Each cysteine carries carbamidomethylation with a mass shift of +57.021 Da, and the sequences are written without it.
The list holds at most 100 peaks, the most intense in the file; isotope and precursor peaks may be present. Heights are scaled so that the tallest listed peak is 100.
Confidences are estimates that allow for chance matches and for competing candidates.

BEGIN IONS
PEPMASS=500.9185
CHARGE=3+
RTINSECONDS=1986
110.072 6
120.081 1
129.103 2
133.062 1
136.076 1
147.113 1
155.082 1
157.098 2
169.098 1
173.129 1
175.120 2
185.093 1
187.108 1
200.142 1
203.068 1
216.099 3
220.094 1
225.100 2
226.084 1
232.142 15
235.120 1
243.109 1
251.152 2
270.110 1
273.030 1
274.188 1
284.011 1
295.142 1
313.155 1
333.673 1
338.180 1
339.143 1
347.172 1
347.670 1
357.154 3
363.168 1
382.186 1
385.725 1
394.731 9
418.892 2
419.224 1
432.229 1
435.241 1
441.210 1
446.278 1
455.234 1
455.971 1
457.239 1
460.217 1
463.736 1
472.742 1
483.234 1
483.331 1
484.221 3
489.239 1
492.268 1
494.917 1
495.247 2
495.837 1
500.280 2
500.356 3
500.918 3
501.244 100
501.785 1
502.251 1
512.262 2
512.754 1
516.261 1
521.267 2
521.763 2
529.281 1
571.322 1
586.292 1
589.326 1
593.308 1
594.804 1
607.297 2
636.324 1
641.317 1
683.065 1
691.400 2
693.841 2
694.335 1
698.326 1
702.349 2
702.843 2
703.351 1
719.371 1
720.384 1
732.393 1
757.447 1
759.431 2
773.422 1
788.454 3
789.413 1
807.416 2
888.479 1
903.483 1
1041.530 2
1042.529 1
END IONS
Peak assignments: imm H = 110.072; y3 = 357.154; precursor³⁺ = 500.918; y12²⁺ = 702.349; y9²⁺ = 521.267; y12-NH3²⁺ = 693.841; y9 = 1041.530; y9-H2O²⁺ = 512.262; a2 = 157.098; y7 = 807.416; y5 = 607.297; precursor-NH3³⁺ = 495.247; y2 = 220.094; y8²⁺ = 472.742; b9²⁺ = 516.261; y9 13C = 1042.529; b2 = 185.093; y9-NH3²⁺ = 512.754; y2-NH3 = 203.068; b6²⁺ = 347.670; b3-H2O = 295.142; y8-H2O²⁺ = 463.736; imm F = 120.081; b4 = 460.217; precursor-H2O³⁺ = 494.917; y6 = 720.384; y7-H2O = 789.413; internal PHSL = 435.241; b7-H2O²⁺ = 382.186; internal SQF = 363.168; b3 = 313.155; y10-NH3²⁺ = 586.292; y1 = 133.062; y3-H2O = 339.143; y10²⁺ = 594.804; a4 = 432.229
Peptide candidates: {"PSQFPHSLHLHSN": "very high"}
Mods: none
Formula: C67H97N21O19
Error: +4.5 ppm
Matched intensity: 20%
Protein match: Gamma-tubulin complex component 5 (TUBGCP5, Q96RT8)
Residues: 229-241
Taxon: Homo sapiens

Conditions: The sample was taken from Homo sapiens. The fragmentation method was HCD.